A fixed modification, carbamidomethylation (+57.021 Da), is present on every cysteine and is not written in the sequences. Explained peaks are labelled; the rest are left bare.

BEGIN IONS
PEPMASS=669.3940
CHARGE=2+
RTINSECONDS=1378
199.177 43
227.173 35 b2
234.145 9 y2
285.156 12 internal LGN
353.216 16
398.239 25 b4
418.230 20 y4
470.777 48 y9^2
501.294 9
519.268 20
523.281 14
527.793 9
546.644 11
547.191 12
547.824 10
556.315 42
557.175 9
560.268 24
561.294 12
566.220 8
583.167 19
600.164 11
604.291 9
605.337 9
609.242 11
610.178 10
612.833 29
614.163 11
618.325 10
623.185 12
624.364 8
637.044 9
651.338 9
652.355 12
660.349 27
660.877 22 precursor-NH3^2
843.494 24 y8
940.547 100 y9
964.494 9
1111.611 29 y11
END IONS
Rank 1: LLGNPPKVTPSSK [99%]
Molecular formula: C60H104N16O18
Theoretical neutral mass: 1336.7715 Da
From protein: pyruvate carboxylase (TGME49_284190, S8F846)
Position in protein: 1114-1126
Order not shown by the fragments: G3-N4, P6-T9, P10-S11, S12-K13

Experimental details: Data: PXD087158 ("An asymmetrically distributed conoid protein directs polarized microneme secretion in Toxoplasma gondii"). Source organism: Toxoplasma gondii ME49. Sample conditions: extract: streptavidin enrichment of biotinylated proteins, in-gel tryptic digest. For digestion, trypsin was used.